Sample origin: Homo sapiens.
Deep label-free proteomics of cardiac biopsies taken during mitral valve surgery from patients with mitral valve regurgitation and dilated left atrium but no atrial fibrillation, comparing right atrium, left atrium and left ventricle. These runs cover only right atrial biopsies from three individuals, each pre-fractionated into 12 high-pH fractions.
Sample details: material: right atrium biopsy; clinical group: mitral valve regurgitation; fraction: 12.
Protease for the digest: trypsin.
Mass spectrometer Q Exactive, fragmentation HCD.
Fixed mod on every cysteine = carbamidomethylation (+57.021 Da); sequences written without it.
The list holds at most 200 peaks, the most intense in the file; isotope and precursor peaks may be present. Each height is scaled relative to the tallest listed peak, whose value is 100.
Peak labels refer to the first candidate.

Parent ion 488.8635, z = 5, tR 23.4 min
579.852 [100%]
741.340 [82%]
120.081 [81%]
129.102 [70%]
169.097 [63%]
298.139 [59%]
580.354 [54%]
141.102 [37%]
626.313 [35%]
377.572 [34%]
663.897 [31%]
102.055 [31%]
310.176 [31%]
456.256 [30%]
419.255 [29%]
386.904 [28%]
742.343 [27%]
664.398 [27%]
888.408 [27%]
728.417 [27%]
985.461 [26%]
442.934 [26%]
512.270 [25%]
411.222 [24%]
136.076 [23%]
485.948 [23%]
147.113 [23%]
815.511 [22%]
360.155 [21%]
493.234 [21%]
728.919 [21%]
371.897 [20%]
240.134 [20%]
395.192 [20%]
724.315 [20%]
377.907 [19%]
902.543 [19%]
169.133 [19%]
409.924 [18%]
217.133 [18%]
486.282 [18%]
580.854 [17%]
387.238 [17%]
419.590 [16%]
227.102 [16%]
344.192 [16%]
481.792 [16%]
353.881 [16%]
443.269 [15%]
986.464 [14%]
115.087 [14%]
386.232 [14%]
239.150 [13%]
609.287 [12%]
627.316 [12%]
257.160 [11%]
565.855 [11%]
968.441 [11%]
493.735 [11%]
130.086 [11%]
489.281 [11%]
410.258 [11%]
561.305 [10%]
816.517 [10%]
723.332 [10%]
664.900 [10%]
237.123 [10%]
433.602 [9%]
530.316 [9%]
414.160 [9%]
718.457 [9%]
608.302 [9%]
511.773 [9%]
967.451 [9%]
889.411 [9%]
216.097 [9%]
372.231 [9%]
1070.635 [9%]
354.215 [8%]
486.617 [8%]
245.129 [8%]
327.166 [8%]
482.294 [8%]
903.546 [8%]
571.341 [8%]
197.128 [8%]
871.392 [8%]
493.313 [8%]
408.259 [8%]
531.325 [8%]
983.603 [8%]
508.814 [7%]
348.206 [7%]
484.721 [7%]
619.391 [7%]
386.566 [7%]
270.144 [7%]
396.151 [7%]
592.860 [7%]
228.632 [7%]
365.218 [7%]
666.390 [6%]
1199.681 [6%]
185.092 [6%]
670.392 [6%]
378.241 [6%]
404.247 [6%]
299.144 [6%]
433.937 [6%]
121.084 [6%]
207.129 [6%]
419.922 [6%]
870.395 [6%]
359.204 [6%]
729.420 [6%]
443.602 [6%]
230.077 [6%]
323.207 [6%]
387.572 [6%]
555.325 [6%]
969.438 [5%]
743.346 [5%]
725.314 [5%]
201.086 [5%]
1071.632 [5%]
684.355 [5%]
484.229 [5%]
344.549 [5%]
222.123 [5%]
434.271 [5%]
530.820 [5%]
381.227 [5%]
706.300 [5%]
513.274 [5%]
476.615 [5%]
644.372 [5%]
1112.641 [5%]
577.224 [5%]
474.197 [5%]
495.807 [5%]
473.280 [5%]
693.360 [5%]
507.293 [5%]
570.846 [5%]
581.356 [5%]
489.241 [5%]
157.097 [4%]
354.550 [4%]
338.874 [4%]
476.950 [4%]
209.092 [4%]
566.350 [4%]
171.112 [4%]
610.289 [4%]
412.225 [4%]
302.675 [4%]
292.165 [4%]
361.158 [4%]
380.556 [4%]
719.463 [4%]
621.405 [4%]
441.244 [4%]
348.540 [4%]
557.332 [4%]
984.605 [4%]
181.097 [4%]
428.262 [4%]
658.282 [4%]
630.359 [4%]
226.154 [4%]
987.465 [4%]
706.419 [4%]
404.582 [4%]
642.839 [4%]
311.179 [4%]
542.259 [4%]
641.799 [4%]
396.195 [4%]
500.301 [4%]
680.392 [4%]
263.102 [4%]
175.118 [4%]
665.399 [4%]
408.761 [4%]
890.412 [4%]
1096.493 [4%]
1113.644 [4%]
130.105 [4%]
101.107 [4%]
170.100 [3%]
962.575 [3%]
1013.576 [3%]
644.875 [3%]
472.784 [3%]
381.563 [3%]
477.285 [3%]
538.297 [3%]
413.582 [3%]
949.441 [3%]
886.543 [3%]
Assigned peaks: y1 147.11 | y2 310.18 | y3 411.22 | y4 512.27 | y5 626.31 | y6 741.34 | y7 888.41 | y8 985.46 | y8++ 493.23 | y11++ 641.80 | b2 257.16 | b3 344.19 | b4 441.24 | b5 538.30 | b6 666.39 | b9 962.58 | b9++ 481.79 | b10++ 530.32 | b10+++ 353.88 | b11++ 579.85 | b11+++ 386.90 | b12+++ 419.26 | b13++ 663.90 | b13+++ 442.93 | b14++ 728.42 | b14+++ 485.95 | y1-H2O 129.10 | y1-NH3 130.09 | y2-H2O 292.17 | y5-H2O 608.30 | y5-NH3 609.29 | y6-H2O 723.33 | y6-NH3 724.32 | y7-H2O 870.40 | y8-H2O 967.45 | y8-NH3 968.44 | y8-H2O++ 484.23 | y8-NH3++ 484.72 | y9-H2O 1096.49 | b2-H2O 239.15 | b2-NH3 240.13 | b2-H2O++ 120.08 | b3-NH3 327.17 | b9-H2O++ 472.78 | b9-NH3++ 473.28 | b11-H2O++ 570.85 | b11-NH3++ 571.34 | a1 101.11 | internal-PA-CO 141.10 | internal-SP-CO 157.10 | internal-PA 169.10 | internal-PV-CO 169.13 | internal-SP 185.09 | internal-PV 197.13 | internal-AE 201.09 | internal-EP-H2O 209.09 | internal-QS 216.10 | internal-PF-CO 217.13 | internal-PK 226.15 | internal-EP 227.10 | internal-DN 230.08 | internal-PF 245.13 | internal-FD 263.10 | internal-PAE 298.14 | internal-PPK 323.21 | internal-PFD 360.16 | internal-PAPV 365.22 | internal-PAEP 395.19 | internal-PFDN 474.20 | internal-PAEPF 542.26 | internal-PPKKPA 619.39 | E immonium 102.06 | Y immonium 136.08 | y1-H2O 13C 130.11 | internal-PA 13C 170.10 | internal-PAE 13C 299.14 | y2 13C 311.18 | b10+++ 13C 354.22 | b10+++ 13C2 354.55 | internal-PFD 13C 361.16 | b11+++ 13C 387.24 | b11+++ 13C2 387.57 | internal-PAEP 13C 396.20 | y3 13C 412.23 | b12+++ 13C 419.59 | b12+++ 13C2 419.92 | b13+++ 13C 443.27 | b13+++ 13C2 443.60 | b9++ 13C 482.29 | b14+++ 13C 486.28 | b14+++ 13C2 486.62 | y8++ 13C 493.74 | y4 13C 513.27 | b10++ 13C 530.82 | b11++ 13C 580.35 | b11++ 13C2 580.85 | b11++ 13C3 581.36 | y5-NH3 13C 610.29 | y5 13C 627.32 | b13++ 13C 664.40 | b13++ 13C2 664.90 | b13++ 13C3 665.40 | y6-NH3 13C 725.31 | b14++ 13C 728.92 | b14++ 13C2 729.42 | y6 13C 742.34 | y6 13C2 743.35 | y7 13C 889.41 | y7 13C2 890.41 | y8-NH3 13C 969.44 | y8 13C 986.46 | y8 13C2 987.47
Call: KQSPPKKPAPVPAEPFDNTTYK
Estimated confidence: high
Mods: none | Calculated mass: 2439.2798 Da | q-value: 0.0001 | Protein: NADH dehydrogenase [ubiquinone] flavoprotein 3, mitochondrial (NDUFV3, P56181) | Taxon: Homo sapiens | Observed mass: 2439.281 Da | Order taken from the database: K1-Q2, K7-A9